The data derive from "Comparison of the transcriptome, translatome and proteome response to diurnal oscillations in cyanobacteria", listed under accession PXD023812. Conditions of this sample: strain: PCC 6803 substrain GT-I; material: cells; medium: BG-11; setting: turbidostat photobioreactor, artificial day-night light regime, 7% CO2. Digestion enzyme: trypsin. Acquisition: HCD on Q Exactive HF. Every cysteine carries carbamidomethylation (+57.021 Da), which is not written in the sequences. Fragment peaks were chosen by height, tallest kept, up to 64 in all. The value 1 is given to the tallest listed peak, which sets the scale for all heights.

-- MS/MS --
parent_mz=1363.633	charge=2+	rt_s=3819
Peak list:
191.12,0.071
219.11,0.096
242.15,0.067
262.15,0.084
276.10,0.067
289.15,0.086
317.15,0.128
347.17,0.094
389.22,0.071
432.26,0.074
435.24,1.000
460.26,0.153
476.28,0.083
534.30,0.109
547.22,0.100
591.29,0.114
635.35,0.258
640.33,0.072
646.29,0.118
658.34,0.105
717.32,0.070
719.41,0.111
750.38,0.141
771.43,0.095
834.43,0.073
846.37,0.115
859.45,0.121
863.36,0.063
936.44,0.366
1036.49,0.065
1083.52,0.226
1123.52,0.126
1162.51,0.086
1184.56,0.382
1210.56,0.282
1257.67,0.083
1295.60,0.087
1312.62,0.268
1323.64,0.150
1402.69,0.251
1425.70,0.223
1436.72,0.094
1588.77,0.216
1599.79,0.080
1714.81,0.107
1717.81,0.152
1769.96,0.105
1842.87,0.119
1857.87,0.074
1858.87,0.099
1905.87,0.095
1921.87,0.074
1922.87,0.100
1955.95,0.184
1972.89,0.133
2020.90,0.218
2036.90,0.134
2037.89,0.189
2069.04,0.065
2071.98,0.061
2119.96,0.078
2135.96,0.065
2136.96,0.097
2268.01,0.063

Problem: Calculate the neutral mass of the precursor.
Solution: The neutral mass is 2725.251 Da, from (m/z − 1.00728) × 2.

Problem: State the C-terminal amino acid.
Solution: R (arginine).

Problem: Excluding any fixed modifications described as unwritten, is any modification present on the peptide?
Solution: Yes, list deamidation on N8 and oxidation on M10.

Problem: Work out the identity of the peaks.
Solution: 191.12 [a2]; 219.11 [b2]; 242.15 [int(LQ)]; 389.22 [b4]; 432.26 [a5]; 435.24 [y3]; 460.26 [b5]; 534.30 [y4]; 591.29 [b6]; 635.35 [y5]; 750.38 [y6]; 936.44 [y8]; 1083.52 [y9]; 1184.56 [y10]; 1295.60 [y11-NH3]; 1312.62 [y11]; 1425.70 [y12]; 1588.77 [y13]; 1717.81 [y14]; 1857.87 [y16-CH4SO]; 1858.87 [y16-CH4SO isotope]; 1921.87 [y16]; 1922.87 [y16 isotope]; 1972.89 [y17-CH4SO]; 2036.90 [y17]; 2037.89 [y17 isotope]; 2135.96 [y18]; 2136.96 [y18 isotope]

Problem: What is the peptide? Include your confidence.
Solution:
  AFIGAMVN[Deamidated]GM[Oxidation]EYLQTFGEDTVPYR 95%

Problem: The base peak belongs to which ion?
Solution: m/z: 435.24 | Ion: y3 | Description: the last 3 residues (PYR), charge 1+

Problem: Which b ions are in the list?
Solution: b2, b4, b5 and b6.

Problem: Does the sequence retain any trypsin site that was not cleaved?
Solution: None were missed.

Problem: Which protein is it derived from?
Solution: Phycobiliprotein ApcE (apcE, Q55544), residues 833 to 856.